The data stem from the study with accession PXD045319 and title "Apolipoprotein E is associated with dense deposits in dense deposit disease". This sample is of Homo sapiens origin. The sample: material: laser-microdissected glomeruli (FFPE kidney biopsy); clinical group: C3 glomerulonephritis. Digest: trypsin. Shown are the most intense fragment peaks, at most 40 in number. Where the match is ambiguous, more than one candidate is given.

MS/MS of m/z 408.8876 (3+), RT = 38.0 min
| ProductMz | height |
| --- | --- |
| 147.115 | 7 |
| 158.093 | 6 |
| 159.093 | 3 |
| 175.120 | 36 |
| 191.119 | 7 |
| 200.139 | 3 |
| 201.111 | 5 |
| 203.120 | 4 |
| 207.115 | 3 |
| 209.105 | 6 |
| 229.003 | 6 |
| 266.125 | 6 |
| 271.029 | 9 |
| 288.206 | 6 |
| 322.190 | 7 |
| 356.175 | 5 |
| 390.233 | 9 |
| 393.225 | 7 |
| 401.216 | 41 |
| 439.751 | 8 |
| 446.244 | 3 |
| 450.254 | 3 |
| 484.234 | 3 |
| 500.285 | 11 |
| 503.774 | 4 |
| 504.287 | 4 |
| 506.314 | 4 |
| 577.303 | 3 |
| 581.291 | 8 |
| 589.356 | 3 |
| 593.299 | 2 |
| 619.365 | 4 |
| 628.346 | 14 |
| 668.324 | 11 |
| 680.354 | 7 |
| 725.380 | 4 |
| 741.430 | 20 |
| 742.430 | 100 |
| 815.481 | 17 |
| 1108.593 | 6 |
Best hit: [+57.0215]-AFAHLQVPER (0.55); AFAH[+57.0215]LQVPER (0.15)
The site of the modification is ambiguous.
Peak assignments, taking the likeliest candidate: 175.120 -> y1 | 401.216 -> y3 | 201.111 -> y3^2 | 500.285 -> y4 | 628.346 -> y5 | 741.430 -> y6 | 439.751 -> y7^2 | 484.234 -> b4 | 725.380 -> b6 | 158.093 -> y1-NH3 | 322.190 -> int(AHL) | 356.175 -> int(FAH)